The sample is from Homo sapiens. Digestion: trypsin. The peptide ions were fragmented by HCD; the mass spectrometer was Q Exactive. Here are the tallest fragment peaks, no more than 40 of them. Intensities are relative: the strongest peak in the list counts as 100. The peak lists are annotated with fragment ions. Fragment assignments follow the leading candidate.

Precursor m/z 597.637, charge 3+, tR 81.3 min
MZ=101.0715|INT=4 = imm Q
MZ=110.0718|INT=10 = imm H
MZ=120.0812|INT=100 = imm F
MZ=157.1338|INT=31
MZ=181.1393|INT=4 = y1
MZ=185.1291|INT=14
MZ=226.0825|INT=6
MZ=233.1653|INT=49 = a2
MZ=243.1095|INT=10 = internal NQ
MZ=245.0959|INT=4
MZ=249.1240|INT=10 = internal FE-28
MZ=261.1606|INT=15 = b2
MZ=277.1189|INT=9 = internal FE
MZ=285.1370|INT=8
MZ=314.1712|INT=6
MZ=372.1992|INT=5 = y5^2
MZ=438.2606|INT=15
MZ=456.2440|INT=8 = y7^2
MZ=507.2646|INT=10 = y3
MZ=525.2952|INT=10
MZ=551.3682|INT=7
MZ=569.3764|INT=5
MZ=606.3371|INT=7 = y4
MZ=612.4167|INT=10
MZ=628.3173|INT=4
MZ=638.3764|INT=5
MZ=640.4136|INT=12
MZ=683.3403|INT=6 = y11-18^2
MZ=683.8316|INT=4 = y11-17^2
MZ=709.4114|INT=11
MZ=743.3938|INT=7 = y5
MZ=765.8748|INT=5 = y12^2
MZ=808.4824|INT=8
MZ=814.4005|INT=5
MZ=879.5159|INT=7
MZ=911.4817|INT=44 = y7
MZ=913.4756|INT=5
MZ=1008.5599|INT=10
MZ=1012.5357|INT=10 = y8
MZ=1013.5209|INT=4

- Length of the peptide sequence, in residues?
  14 amino acid residues.

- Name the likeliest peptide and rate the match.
  FLFENQTPAHVYYR(+6.02) (confidence 0.99)

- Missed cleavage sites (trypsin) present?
  None were missed.

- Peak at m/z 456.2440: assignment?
  The ion y7^2 gives the peak at m/z 456.2440; it corresponds to the last 7 residues (PAHVYYR), charge 2+.